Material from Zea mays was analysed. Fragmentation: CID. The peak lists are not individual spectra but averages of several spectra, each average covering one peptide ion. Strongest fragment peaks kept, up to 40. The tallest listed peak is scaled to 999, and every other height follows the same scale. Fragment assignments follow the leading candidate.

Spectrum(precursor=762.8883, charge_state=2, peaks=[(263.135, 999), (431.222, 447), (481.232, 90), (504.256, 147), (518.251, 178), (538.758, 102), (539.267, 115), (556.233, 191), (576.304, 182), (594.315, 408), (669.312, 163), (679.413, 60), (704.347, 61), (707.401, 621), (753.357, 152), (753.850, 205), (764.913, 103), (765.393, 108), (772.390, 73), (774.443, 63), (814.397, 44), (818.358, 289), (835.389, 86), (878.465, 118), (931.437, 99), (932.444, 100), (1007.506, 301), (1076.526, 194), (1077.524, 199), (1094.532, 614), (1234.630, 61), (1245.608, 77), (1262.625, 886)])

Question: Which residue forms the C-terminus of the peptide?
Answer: Phenylalanine, written F.

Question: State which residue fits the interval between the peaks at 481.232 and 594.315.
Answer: The difference is 113.083, which corresponds to leucine or isoleucine (L/I), residue mass 113.084.

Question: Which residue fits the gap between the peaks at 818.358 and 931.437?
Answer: Difference 113.079, in line with leucine or isoleucine (L/I) (residue mass 113.084).

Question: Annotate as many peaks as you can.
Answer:
263.135	y2 +PF
431.222	y4 +PA
518.251	y5 +S
818.358	y8 +GNE
931.437	y9 +I
481.232	b4
594.315	b5 +I
707.401	b6 +I
878.465	b8 +GN
1007.506	b9 +E
504.256	b9(2+)
1094.532	b10 +S
1262.625	b12 +PA
576.304	b5-18
1076.526	b10-18
1077.524	b10-17
538.758	b10-18(2+)
539.267	b10-17(2+)
1245.608	b12-17
679.413	a6
1234.630	a12
932.444	y9+i

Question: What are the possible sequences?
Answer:
  HEITIIGNESPAPF, confident, 99%